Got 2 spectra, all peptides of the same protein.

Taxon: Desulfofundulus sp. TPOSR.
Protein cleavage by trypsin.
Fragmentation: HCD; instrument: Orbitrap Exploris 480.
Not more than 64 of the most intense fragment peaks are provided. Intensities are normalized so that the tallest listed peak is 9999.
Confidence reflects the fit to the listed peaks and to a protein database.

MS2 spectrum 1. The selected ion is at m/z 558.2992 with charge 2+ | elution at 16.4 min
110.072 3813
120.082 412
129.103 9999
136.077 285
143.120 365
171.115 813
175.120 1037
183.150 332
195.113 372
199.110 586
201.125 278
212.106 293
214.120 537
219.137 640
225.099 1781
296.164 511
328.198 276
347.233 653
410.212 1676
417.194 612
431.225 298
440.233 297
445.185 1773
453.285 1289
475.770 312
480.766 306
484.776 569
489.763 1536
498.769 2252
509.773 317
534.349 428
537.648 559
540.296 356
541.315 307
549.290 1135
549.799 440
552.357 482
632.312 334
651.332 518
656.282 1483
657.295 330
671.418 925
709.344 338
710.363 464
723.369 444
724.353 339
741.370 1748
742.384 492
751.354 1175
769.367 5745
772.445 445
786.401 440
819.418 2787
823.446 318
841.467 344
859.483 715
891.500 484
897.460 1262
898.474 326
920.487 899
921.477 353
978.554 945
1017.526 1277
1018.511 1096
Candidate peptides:
1. HSGYPGGLKVT, probability 99%
Labelled peaks: {"y2": 219.137, "y3": 347.233, "y7": 671.418, "y9": 891.500, "y10^2": 489.763, "b2": 225.099, "b4": 445.185, "b7": 656.282, "b8": 769.367, "b9": 897.460, "b10^2": 498.769, "y2-H2O": 201.125, "y10-H2O^2": 480.766, "b8-H2O": 751.354, "b9-H2O^2": 440.233, "a8": 741.370, "precursor-H2O^2": 549.290, "internal GL-CO": 143.120, "internal GL": 171.115, "internal PGG": 212.106, "internal PGGLK": 453.285, "internal PGGLKV": 552.357, "imm(H)": 110.072, "imm(Y)": 136.077}

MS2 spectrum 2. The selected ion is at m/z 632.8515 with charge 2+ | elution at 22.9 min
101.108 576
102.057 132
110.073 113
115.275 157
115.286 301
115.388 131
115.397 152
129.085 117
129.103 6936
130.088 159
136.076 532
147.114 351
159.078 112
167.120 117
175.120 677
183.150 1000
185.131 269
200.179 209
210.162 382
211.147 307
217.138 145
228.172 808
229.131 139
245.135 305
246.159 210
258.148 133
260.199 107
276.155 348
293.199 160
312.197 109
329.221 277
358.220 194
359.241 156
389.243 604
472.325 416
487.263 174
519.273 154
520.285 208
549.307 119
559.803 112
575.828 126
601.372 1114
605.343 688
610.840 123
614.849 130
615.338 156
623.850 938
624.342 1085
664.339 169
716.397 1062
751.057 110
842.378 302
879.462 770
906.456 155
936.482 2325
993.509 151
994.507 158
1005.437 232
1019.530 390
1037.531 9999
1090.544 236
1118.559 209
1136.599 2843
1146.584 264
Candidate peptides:
1. KVTGYDELLAR, probability 99%
Labelled peaks: {"y1": 175.120, "y2": 246.159, "y3": 359.241, "y4": 472.325, "y5": 601.372, "y6": 716.397, "y7": 879.462, "y8": 936.482, "y9": 1037.531, "y9^2": 519.273, "y10": 1136.599, "b2": 228.172, "b3": 329.221, "b5": 549.307, "b6": 664.339, "b8": 906.456, "b9": 1019.530, "y2-NH3": 229.131, "y10-H2O^2": 559.803, "b2-H2O": 210.162, "b2-NH3": 211.147, "b3-NH3": 312.197, "a1": 101.108, "a2": 200.179, "precursor-H2O^2": 623.850, "precursor-NH3^2": 624.342, "internal TG": 159.078, "internal LA": 185.131, "internal VTG": 258.148, "imm(E)": 102.057, "imm(Y)": 136.076}

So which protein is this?
Large ribosomal subunit protein uL13 (rplM, A0A1M6GB11, Desulfofundulus thermosubterraneus).

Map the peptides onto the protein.
HSGYPGGLKVT (78-88), KVTGYDELLAR (86-96).

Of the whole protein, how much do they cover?
19 out of 143 residues (13%).